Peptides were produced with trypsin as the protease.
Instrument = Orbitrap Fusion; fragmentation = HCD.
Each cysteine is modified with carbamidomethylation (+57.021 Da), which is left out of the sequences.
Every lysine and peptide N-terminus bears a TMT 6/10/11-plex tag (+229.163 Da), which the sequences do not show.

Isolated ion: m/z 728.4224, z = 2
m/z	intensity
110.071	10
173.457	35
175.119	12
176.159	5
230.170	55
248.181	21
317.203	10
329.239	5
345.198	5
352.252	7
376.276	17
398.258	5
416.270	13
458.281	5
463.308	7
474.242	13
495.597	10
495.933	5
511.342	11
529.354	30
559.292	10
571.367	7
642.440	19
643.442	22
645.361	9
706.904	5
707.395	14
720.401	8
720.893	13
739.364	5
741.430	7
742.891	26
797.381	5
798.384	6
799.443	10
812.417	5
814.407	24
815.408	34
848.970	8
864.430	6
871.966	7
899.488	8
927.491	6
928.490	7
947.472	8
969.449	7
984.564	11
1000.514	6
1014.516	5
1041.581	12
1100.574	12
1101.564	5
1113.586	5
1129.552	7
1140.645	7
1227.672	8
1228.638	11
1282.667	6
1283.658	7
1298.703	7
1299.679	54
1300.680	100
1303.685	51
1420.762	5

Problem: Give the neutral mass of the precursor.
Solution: Multiplying (m/z − 1.00728) by 2 gives a neutral mass of 1454.830 Da.

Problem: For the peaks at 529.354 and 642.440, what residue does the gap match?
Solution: Spacing 113.086 -> leucine or isoleucine (L/I), residue mass 113.084.

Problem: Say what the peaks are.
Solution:
175.119	y(1)+
230.170	intact tag
317.203	b(1)+
398.258	b(2)-H2O+
416.270	b(2)+
511.342	b(3)-H2O+
529.354	b(3)+
642.440	b(4)+
797.381	y(7)-NH3+
814.407	y(7)+
927.491	y(8)+
928.490	y(8)+ M+1

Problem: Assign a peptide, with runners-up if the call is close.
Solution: SVLIPPTETNR
Est. probability: 98%
Probably co-isolated: DVDAAYMSK (2+), giving y(1)+ 376.276, y(2)+ 463.308, b(3)+ 559.292, b(6)+ 864.430, y(6)+ 899.488, y(7)+ 1014.516, y(8)+ 1113.586